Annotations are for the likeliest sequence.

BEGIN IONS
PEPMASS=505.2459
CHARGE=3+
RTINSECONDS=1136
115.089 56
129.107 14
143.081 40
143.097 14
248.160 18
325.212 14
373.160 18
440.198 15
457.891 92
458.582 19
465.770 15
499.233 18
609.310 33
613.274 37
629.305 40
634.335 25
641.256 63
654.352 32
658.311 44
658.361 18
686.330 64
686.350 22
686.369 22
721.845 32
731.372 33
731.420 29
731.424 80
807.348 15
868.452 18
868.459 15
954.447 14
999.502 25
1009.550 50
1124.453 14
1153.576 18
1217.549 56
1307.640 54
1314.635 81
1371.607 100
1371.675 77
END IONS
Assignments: 115.089 (a2) | 143.081 (b2) | 248.160 (y2) | 373.160 (int(GPAM(ox))) | 457.891 (y13^3) | 499.233 (precursor-H2O^3) | 609.310 (y11^2) | 634.335 (y6) | 686.330 (y13^2) | 721.845 (y14^2) | 731.372 (y7) | 868.452 (y8) | 999.502 (y9) | 1153.576 (y11-CH4SO) | 1217.549 (y11) | 1307.640 (y13-CH4SO) | 1314.635 (y12) | 1371.607 (y13)
What it could be:
1. AAGPAM(ox)MHPSEAVTK (prob. 0.75)
2. AAGPAMM(ox)HPSEAVTK (prob. 0.25)
Measured neutral mass: 1512.716 Da

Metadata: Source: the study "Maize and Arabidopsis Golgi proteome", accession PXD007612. The study covers Arabidopsis thaliana and Zea mays. Proteins were subjected to digestion with trypsin. These spectra were measured on TripleTOF 5600.